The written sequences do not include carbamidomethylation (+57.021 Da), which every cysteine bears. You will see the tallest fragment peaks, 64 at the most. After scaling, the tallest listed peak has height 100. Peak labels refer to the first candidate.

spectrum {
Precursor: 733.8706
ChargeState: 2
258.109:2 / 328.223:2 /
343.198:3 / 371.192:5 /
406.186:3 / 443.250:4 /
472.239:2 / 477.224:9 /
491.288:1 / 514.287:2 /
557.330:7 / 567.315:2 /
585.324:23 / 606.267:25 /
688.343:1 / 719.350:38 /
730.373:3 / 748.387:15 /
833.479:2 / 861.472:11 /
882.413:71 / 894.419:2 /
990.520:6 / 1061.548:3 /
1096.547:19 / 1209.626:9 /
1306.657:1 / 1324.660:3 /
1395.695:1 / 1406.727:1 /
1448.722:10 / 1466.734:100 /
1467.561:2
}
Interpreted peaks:
b3: 258.11
internal LK[hydroxyisobutyryl]: 328.22
a4: 343.20
b4: 371.19
y3: 406.19
internal DLK[hydroxyisobutyryl]: 443.25
y4: 477.22
internal LK[hydroxyisobutyryl]Y: 491.29
internal ADLK[hydroxyisobutyryl]: 514.29
a5: 557.33
b5-H2O: 567.32
b5: 585.32
y5: 606.27
y6: 719.35
b6-H2O: 730.37
b6: 748.39
a7: 833.48
b7: 861.47
y7: 882.41
b8: 990.52
b9: 1061.55
y8: 1096.55
y9: 1209.63
y10-H2O: 1306.66
y10: 1324.66
y11: 1395.70
precursor: 1466.73
Best match: AADLK[hydroxyisobutyryl]YIEACAR
Assignment confidence: highly likely, 90%
Close rivals: none
PTMs: hydroxyisobutyrylation on K5
Molecular formula: C63H103N17O21S
Calculated mass: 1465.7235 Da
Error: +2.1 ppm
Explained intensity: 96%
Bond coverage: 9 of 11
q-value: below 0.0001
Source protein: UDP-glucose 6-dehydrogenase (Ugdh, O70475)
Species: Mus musculus
Order taken from the database: C10-R12

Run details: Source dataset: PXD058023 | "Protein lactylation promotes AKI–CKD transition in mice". This sample is of Mus musculus origin. The sample: material: kidney. Proteolytic enzyme: trypsin. Spectra from timsTOF Pro. Note that fragments of known charge are reported as if singly charged.